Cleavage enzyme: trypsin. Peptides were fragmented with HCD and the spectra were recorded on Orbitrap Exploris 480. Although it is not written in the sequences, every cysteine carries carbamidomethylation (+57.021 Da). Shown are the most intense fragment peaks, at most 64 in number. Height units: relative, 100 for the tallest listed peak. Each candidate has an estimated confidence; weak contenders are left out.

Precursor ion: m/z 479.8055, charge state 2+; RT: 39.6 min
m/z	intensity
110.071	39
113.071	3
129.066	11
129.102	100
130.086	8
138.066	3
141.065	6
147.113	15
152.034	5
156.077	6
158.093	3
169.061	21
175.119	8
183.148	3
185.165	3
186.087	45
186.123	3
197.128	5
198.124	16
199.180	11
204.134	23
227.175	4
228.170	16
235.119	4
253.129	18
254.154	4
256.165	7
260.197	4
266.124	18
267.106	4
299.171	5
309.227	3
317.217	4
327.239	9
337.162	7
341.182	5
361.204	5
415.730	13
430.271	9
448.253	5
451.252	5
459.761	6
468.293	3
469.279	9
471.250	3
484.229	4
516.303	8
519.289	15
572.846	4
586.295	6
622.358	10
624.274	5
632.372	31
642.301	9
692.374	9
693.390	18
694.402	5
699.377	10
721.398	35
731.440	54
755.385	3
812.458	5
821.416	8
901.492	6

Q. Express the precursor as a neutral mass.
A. The value is 957.596 Da, the product of (m/z − 1.00728) and 2.

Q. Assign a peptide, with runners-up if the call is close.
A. VKVIASSVR
P(correct): 99%

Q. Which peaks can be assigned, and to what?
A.
158.093 → y(1)-NH3
175.119 → y(1)
228.170 → b(2)
309.227 → b(3)-H2O
327.239 → b(3)
430.271 → y(8)^2
448.253 → y(4)
519.289 → y(5)
632.372 → y(6)
731.440 → y(7)
Probable second peptide in the scan: AGHAFSAIGK, charge 2, m/z 479.76; its peaks: b(2) 129.066, y(1) 147.113, y(2) 204.134, b(3) 266.124, y(3) 317.217, b(4) 337.162, b(5) 484.229, y(6) 622.358, b(7) 642.301, y(7) 693.390, b(8) 755.385